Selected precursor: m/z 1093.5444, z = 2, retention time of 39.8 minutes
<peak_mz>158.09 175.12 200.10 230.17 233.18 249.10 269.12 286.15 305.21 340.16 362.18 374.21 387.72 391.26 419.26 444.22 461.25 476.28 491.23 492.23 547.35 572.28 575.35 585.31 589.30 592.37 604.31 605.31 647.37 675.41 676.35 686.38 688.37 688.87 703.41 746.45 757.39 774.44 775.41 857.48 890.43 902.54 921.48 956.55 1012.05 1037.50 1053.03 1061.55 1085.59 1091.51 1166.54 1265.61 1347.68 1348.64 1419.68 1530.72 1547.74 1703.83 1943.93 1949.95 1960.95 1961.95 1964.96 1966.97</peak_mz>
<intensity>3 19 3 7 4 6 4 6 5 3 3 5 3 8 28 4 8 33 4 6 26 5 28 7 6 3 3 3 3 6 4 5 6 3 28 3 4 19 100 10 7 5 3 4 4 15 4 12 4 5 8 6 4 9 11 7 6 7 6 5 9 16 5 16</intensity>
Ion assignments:
y1: 175.12
y3: 374.21
y4: 461.25
y5: 589.30
y6: 688.37
y7: 775.41
y8: 890.43
y9: 1037.50
y10: 1166.54
y11: 1265.61
b1: 419.26
b2: 476.28
b3: 575.35
b4: 703.41
b5: 774.44
b6: 921.48
y1-NH3: 158.09
y2-NH3: 286.15
y4-NH3: 444.22
y5-NH3: 572.28
y7-H2O: 757.39
y12-CH4SO: 1348.64
y13-CH4SO: 1419.68
y14-CH4SO: 1547.74
y16-CH4SO: 1703.83
b4-NH3: 686.38
b6-CH4SO: 857.48
b7-CH4SO: 956.55
b8-CH4SO: 1085.59
b10-CH4SO: 1347.68
a1: 391.26
a3: 547.35
a4: 675.41
a5: 746.45
precursor-CH4SO++: 1061.55
int(QA): 200.10
tag ion: 305.21
Ranked matches: {"[TMTpro]-NGVQAM[Oxidation]VEFDSVQSAQR": 0.99}
Mass error: -0.7 ppm; Bonds covered: 15 of 16; Observed mass: 2185.074 Da; Order not shown by the fragments: A15-Q16

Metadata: The biological material was derived from Rattus norvegicus. Sample details: material: whole brain. Digestion enzyme: trypsin. Note that the data were acquired on Orbitrap Fusion with HCD fragmentation.